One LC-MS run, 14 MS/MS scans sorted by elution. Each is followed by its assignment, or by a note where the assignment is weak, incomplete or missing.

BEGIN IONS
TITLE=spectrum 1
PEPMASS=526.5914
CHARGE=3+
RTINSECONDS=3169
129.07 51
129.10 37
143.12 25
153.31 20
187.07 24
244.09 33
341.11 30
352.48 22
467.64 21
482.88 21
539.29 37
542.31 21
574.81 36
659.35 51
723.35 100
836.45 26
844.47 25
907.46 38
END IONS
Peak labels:
129.07: b2
187.07: int. DA
244.09: b3
341.11: b4-H2O
539.29: y9++
574.81: y10++
659.35: y5-CH4SO
723.35: y5
836.45: y6
907.46: y7
Best candidate: AGDDAAGLAISEK(cam)M(ox)R
Confidence in the match: 70%
Measured neutral mass: 1576.752 Da

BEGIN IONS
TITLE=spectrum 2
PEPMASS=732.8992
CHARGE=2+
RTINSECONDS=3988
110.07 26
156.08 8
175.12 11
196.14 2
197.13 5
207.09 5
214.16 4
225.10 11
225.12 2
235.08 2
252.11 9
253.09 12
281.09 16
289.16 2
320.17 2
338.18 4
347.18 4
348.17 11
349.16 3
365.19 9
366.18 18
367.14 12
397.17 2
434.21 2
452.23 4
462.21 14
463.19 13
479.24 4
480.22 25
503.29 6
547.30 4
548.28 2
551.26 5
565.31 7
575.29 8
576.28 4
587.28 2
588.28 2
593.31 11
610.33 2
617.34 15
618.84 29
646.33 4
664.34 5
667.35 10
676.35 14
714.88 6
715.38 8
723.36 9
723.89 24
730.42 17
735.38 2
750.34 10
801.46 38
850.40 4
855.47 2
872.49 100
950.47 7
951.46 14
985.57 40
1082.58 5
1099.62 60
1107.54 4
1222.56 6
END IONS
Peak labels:
110.07: imm. H
175.12: y1
225.10: int. N(deam)H-CO
252.11: int. HN
253.09: int. N(deam)H
289.16: y2
338.18: a3
348.17: b3-H2O
365.19: int. HNI
366.18: b3
367.14: int. N(deam)HN
452.23: a4
462.21: b4-H2O
463.19: b4-NH3
480.22: b4
503.29: y4
565.31: a5
575.29: b5-H2O
576.28: b5-NH3
593.31: b5
610.33: y11-NH3++
617.34: y5
618.84: y11++
646.33: b6-H2O
664.34: b6
667.35: y12-H2O++
676.35: y12++
723.89: p-H2O++
730.42: y6
735.38: b7
801.46: y7
855.47: y8-NH3
872.49: y8
985.57: y9
1099.62: y10
Best candidate: IN(deam)HNIAALNTLNR
Confidence in the match: 99%
PTMs: deamidation on N2; Theoretical neutral mass: 1463.7845 Da; Cleavages seen: 11 of 12; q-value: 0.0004; Measured neutral mass: 1463.784 Da; Stretches of unproven order: T10-L11

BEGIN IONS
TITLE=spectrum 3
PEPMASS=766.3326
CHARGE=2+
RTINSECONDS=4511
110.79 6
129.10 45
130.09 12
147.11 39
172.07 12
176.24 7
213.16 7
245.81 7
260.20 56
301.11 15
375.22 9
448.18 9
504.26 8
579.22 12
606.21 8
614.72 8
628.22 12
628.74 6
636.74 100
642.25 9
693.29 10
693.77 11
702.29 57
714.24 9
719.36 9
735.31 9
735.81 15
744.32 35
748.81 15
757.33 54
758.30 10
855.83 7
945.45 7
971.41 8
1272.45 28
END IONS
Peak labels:
129.10: y1-H2O
130.09: y1-NH3
147.11: y1
172.07: b2
260.20: y2
301.11: b3
375.22: y3
448.18: b4
504.26: y4
714.24: b6
719.36: y6
757.33: p-H2O++
971.41: y8
1272.45: b11
Best candidate: NGEFIDVTNEDLK with a calcium ion in place of two protons (+37.947 Da) (unlocalised)
Confidence in the match: 90%
Measured neutral mass: 1530.651 Da

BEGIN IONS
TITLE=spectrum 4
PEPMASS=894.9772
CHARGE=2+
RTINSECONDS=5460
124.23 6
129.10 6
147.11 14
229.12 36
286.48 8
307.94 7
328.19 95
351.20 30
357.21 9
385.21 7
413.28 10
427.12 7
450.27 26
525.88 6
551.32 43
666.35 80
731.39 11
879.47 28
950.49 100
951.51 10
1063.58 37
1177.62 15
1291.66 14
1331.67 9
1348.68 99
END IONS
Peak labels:
129.10: y1-H2O
147.11: y1
229.12: b2
328.19: b3
351.20: y3
385.21: int. DVIG
450.27: y4
551.32: y5
666.35: y6
731.39: y14++
879.47: y8
950.49: y9
1063.58: y10
1177.62: y11
1291.66: y12
1331.67: y13-NH3
1348.68: y13
Best candidate: LDVIGNNIANVN(deam)TVGFK
Confidence in the match: 98%
PTMs: deamidation on N12; Theoretical neutral mass: 1787.9418 Da; Cleavages seen: 13 of 16; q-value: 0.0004; Measured neutral mass: 1787.940 Da; Stretches of unproven order: L1-D2, N10-V11, G15-F16

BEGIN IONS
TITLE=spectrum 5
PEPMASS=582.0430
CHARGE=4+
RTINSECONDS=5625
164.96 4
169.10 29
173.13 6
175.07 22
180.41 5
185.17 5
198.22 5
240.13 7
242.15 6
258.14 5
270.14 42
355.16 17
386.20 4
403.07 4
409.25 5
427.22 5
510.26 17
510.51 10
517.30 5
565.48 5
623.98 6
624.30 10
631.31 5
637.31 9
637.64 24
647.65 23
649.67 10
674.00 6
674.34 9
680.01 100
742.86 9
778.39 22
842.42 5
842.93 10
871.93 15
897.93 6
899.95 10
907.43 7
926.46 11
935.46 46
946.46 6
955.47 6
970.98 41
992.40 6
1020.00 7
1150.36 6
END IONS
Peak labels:
169.10: int. PA
175.07: b2
240.13: int. PAA
270.14: b3-H2O
355.16: int. PAAD
386.20: int. AADK
623.98: y17+++
624.30: b7-H2O
647.65: y18+++
680.01: y19+++
742.86: y13++
778.39: y14++
842.42: y15++
842.93: y15++ iso1
899.95: y16++
926.46: y8
935.46: y17++
970.98: y18++
Best candidate: SSIPAADKAEAVVC(cam)APALFLEK, carrying a calcium ion in place of two protons (+37.947 Da) at an undetermined site
Confidence in the match: 40%
Measured neutral mass: 2324.143 Da

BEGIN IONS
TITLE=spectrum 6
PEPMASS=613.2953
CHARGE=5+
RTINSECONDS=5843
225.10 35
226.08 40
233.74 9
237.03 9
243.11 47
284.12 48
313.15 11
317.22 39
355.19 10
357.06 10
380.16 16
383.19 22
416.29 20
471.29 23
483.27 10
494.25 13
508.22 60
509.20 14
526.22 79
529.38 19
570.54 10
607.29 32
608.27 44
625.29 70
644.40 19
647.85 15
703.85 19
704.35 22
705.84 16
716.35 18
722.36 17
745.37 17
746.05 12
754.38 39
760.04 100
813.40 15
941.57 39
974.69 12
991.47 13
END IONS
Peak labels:
225.10: b2-H2O
226.08: b2-NH3
243.11: b2
284.12: int. PGE
317.22: y3
380.16: b4-NH3
383.19: int. PGEV
416.29: y4
471.29: y9++
483.27: int. PAKW
508.22: b5-H2O
509.20: b5-NH3
526.22: b5
529.38: y5
607.29: b6-H2O
608.27: b6-NH3
625.29: b6
644.40: y6
760.04: y21+++
813.40: y22+++
941.57: y9
991.47: y18++
Best candidate: QNPGEVC(cam)PAKWEEGGETLTPSLDLVGKI with a calcium ion in place of two protons (+37.947 Da) (unlocalised)
Confidence in the match: 40%
Measured neutral mass: 3061.440 Da

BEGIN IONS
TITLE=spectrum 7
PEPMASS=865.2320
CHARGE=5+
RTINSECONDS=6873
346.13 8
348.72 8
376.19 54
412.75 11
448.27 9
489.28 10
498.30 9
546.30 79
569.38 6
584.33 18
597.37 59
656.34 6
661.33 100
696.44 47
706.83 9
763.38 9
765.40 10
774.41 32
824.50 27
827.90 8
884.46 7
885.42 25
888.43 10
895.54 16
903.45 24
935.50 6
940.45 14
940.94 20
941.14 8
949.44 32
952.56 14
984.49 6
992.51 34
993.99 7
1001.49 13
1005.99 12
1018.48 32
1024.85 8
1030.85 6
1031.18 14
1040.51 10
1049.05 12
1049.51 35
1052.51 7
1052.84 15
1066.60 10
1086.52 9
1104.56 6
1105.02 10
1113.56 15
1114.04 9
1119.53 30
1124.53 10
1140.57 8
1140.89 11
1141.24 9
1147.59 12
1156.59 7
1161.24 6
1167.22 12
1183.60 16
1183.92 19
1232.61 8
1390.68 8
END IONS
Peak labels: none made
Best candidate: unassigned
Measured neutral mass: 4321.124 Da

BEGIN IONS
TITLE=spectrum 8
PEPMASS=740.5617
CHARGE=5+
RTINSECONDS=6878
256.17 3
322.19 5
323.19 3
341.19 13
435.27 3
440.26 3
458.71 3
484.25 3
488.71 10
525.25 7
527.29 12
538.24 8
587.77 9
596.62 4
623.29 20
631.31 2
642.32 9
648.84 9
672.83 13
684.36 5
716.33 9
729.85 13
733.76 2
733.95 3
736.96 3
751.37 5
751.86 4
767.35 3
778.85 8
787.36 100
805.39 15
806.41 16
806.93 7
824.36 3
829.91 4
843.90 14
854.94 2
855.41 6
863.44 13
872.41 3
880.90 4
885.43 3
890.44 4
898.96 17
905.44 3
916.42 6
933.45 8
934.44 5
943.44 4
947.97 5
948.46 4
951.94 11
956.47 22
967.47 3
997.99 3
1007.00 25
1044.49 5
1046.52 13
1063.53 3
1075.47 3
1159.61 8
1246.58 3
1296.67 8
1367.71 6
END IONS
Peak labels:
256.17: b3
322.19: int. LAH
323.19: y3-H2O
341.19: y3
435.27: int. LAHL
440.26: y4
458.71: y8-NH3++
484.25: b5
527.29: y5
642.32: y6
648.84: y11++
684.36: y12++
736.96: p-H2O^5
787.36: y7-H2O
805.39: y7
806.41: y14++
854.94: y15-NH3++
863.44: y15++
890.44: y16-NH3++
898.96: y16++
916.42: y8-NH3
933.45: y8
947.97: y17-NH3++
956.47: y17++
997.99: y18-H2O++
1007.00: y18++
1046.52: y9
1063.53: y19++
1075.47: b10
1159.61: y10
1296.67: y11
1367.71: y12
Best candidate: AALNNPEVEVVAVNDLTDANMLAHLLQYDSVHGK with a calcium ion in place of two protons (+37.947 Da) (unlocalised)
Confidence in the match: 90%
Measured neutral mass: 3697.772 Da

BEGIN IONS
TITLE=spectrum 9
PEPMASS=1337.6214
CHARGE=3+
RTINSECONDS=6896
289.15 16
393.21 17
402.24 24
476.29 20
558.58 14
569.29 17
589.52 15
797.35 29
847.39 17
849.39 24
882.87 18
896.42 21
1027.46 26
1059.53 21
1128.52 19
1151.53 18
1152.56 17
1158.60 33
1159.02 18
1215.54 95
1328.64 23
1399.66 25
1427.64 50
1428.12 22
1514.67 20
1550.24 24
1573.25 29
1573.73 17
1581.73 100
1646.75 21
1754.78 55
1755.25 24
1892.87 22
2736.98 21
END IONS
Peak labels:
393.21: y3
569.29: int. PLVSGD
797.35: y7
849.39: b8
896.42: y8
1027.46: y9
1059.53: b10
1128.52: y10
1158.60: b11
1215.54: y11
1328.64: y12
1399.66: y13
1514.67: y14
1573.25: y30-NH3++
1581.73: y30++
Best candidate: GILGYSEEPLVSGDYN(deam)GNKNSSTIDALSTMVMEGSM(ox)VK
Confidence in the match: 50%
Alternative assignments: GILGYSEEPLVSGDYNGNKN(deam)SSTIDALSTMVMEGSM(ox)VK (prob. 20%); GILGYSEEPLVSGDYNGN(deam)KNSSTIDALSTMVMEGSM(ox)VK (prob. 20%)
Measured neutral mass: 4009.842 Da

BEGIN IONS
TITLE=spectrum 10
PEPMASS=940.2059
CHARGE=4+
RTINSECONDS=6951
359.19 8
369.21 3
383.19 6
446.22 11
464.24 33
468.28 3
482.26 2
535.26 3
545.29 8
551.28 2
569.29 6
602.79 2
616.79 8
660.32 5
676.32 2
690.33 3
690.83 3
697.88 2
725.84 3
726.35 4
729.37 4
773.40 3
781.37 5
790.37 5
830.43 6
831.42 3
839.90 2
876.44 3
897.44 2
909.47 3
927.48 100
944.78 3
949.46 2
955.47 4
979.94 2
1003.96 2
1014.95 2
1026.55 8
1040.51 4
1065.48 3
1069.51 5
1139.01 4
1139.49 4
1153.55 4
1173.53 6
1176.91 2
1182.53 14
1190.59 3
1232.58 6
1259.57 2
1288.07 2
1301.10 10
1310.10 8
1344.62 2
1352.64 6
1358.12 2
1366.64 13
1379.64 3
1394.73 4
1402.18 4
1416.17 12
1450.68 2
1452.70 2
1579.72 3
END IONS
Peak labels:
359.19: y3
369.21: int. PGTL
383.19: int. PGID
446.22: y4
464.24: y9++
468.28: int. PGTLV
482.26: int. PGIDV
535.26: b9++
545.29: y5
569.29: int. PGIDVS
616.79: b10++
660.32: y6
690.33: b11++
690.83: b11++ iso1
697.88: y14++
725.84: b12++
726.35: b12++ iso1
729.37: b6
773.40: y7
790.37: b13++
830.43: y8
839.90: b14++
909.47: y9-H2O
927.48: y9
955.47: b8
1014.95: b17++
1026.55: y10
1040.51: y20++
1065.48: b18++
1069.51: b9
1139.01: b19++
1173.53: b20-H2O++
1182.53: b20++
1232.58: b10
1259.57: b22++
1301.10: b23-H2O++
1310.10: b23++
1358.12: b24-NH3++
1366.64: b24++
1379.64: b11
1402.18: y26++
1416.17: b25++
1450.68: b12
1579.72: b13
Best candidate: MVLDRNPENYFAEVEQATFSPGTLVPGIDVSPDK plus a sodium ion in place of a proton (+21.982 Da), site not determined
Confidence in the match: 90%
Measured neutral mass: 3756.794 Da

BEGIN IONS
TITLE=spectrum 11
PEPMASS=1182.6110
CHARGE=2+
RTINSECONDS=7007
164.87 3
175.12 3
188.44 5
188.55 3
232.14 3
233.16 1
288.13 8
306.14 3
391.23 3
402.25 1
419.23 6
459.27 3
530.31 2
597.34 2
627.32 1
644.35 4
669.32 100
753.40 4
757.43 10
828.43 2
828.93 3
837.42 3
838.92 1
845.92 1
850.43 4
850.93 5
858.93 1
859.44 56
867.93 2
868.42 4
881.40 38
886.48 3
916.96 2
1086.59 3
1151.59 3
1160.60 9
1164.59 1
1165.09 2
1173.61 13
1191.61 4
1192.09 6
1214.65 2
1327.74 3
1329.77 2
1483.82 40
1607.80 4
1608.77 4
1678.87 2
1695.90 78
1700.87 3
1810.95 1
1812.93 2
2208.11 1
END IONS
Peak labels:
175.12: y1
232.14: y2
288.13: b3-H2O
306.14: b3
391.23: a4
402.25: y4
419.23: b4
459.27: y5
530.31: y6
627.32: y7-NH3
644.35: y7
669.32: b6
757.43: y8
881.40: b8
886.48: y9
916.96: y18++
1086.59: y11
1173.61: p-H2O++
1214.65: y12
1327.74: y13
1483.82: y15
1607.80: b15
1678.87: y17-NH3
1695.90: y17
Best candidate: GTFIIDPDGVIQTVEINAGGIGR and a sodium ion in place of a proton (+21.982 Da), position not fixed by the fragments
Confidence in the match: 90%
Measured neutral mass: 2363.207 Da

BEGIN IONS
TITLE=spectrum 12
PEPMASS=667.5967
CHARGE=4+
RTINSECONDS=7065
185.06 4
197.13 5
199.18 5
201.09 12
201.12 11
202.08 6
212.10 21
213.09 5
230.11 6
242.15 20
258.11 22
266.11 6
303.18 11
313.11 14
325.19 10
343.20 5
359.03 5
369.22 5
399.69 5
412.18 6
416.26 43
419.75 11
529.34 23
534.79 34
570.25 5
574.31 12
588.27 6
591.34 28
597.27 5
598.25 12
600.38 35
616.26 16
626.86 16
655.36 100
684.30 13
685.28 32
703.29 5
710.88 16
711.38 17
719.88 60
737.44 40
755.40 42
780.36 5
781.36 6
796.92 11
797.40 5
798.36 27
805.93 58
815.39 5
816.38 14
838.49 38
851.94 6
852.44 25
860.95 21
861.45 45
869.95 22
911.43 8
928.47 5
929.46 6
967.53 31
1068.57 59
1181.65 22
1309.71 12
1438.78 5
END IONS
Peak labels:
185.06: b2-H2O
201.09: int. AE
201.12: int. IS
212.10: int. QT-H2O
230.11: int. QT
242.15: int. IQ
258.11: int. AEG
303.18: y2
313.11: b3-H2O
325.19: int. IQT-H2O
343.20: int. IQT
369.22: y6++
416.26: y3
419.75: y7++
529.34: y4
534.79: y9++
588.27: a6
591.34: y10++
598.25: b6-H2O
600.38: y5
616.26: b6
626.86: y11++
655.36: y12++
685.28: b7-H2O
703.29: b7
710.88: y13-H2O++
711.38: y13-H2O++ iso1
719.88: y13++
737.44: y6
755.40: y14++
796.92: y15-H2O++
798.36: b8-H2O
805.93: y15++
816.38: b8
838.49: y7
860.95: y16-H2O++
861.45: y16-NH3++
869.95: y16++
911.43: b9-H2O
929.46: b9
967.53: y8
1068.57: y9
1181.65: y10
1309.71: y12
1438.78: y13
Best candidate: N(deam)SQDGISLIQTAEGALTETHAILQR
Confidence in the match: 90%
Alternative assignments: NSQ(deam)DGISLIQTAEGALTETHAILQR (prob. 5%)
These differ only in where the modification sits.
PTMs: deamidation on N1; Theoretical neutral mass: 2666.3511 Da; Cleavages seen: 18 of 24; Measured neutral mass: 2666.358 Da; Stretches of unproven order: N1-I6, Q24-R25

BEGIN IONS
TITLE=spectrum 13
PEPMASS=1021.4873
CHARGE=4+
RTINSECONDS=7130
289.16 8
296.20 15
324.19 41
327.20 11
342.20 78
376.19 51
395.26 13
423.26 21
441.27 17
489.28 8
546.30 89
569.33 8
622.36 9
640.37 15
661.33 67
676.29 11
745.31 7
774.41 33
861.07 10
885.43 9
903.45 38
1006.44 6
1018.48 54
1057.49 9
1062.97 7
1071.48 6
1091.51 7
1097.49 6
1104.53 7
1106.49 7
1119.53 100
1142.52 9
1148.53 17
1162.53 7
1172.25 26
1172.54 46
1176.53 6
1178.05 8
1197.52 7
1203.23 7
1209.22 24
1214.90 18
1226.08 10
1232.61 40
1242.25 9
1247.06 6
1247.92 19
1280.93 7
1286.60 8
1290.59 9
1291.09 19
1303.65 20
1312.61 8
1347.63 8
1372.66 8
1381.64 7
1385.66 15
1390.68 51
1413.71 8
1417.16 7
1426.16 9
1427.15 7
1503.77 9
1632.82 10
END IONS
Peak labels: none made
Best candidate: unknown
Measured neutral mass: 4081.920 Da

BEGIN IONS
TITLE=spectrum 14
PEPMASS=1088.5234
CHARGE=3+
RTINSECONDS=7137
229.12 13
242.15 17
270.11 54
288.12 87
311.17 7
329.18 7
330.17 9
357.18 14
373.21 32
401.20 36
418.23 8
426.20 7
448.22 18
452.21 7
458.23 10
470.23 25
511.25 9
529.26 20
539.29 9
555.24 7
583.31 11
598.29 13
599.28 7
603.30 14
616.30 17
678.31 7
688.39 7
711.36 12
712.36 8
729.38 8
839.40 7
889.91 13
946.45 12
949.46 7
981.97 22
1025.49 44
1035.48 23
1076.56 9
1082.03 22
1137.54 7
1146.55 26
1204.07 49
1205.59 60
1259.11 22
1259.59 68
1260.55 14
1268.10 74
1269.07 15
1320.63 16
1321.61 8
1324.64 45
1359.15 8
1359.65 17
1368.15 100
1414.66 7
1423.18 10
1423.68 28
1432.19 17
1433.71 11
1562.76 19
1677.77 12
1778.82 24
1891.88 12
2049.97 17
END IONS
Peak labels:
229.12: int. DL
242.15: int. LQ
270.11: b3-H2O
288.12: b3
311.17: int. LQS-H2O
329.18: int. LQS
330.17: int. TDL
357.18: int. DLQ
373.21: a4
401.20: b4
448.22: y4
458.23: int. TDLQ
511.25: b5-H2O
529.26: b5
598.29: b6-H2O
599.28: b6-NH3
603.30: y11++
616.30: b6
678.31: y6
711.36: b7-H2O
712.36: b7-NH3
729.38: b7
839.40: y15++
889.91: y16++
946.45: y17++
981.97: y18++
1025.49: y19++
1035.48: y9
1082.03: y20++
1137.54: y21-H2O++
1146.55: y21++
1204.07: y22++
1205.59: y11
1259.11: y23-H2O++
1259.59: y23-NH3++
1268.10: y23++
1320.63: y12
1324.64: y24++
1359.15: y25-H2O++
1359.65: y25-NH3++
1368.15: y25++
1423.18: y26-H2O++
1423.68: y26-NH3++
1432.19: y26++
1433.71: y13
1562.76: y14
1677.77: y15
1778.82: y16
1891.88: y17
2049.97: y19
Best candidate: ATDLQSIQDEISALTDEIDGISNRTEFN(-nh3)GK
Confidence in the match: 70%
Measured neutral mass: 3262.548 Da

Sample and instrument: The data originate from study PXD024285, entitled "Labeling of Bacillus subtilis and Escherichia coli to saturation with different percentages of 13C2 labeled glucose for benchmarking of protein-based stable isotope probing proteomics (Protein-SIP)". Species in the dataset: Escherichia coli and Bacillus subtilis subsp. subtilis 6051-HGW. Experimental condition: strain: ATCC 6051; material: cells; medium: Bacillus minimal medium with glucose; treatment: glucose-2-13C labeling; dose: 0% 13C2 glucose (natural abundance). Enzyme: trypsin. The spectra come from Q Exactive Plus, and fragmentation was by HCD.